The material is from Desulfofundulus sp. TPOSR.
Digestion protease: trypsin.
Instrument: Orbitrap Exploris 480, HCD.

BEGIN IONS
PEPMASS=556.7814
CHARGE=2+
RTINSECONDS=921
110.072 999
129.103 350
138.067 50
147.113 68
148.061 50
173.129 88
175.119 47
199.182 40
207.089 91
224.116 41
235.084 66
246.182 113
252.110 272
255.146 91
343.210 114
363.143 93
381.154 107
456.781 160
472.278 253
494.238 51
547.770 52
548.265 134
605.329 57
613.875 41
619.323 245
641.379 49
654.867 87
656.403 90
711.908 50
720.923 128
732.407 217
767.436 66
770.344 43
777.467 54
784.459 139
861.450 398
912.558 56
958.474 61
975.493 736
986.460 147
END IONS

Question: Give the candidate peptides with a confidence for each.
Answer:
* HNEIFEAPR [0.99]

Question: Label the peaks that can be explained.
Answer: 110.072 [imm H] | 975.493 [y8] | 861.450 [y7] | 252.110 [b2] | 619.323 [y5] | 732.407 [y6] | 548.265 [p-NH3++] | 343.210 [y3] | 381.154 [b3] | 363.143 [b3-H2O] | 255.146 [y2-NH3] | 235.084 [b2-NH3] | 958.474 [y8-NH3] | 547.770 [p-H2O++] | 494.238 [b4] | 175.119 [y1] | 770.344 [b6] | 224.116 [a2]

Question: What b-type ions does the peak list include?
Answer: b2, b3, b4 and b6.

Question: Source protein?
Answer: Fe-S oxidoreductase (SAMN02745219_03061, A0A1M6L5A7, Desulfofundulus thermosubterraneus), residues 285 to 293.

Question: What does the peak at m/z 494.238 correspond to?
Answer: m/z 494.238: b4, the first 4 residues (HNEI), charge 1+.

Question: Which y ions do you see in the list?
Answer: y1, y3, y5, y6, y7 and y8.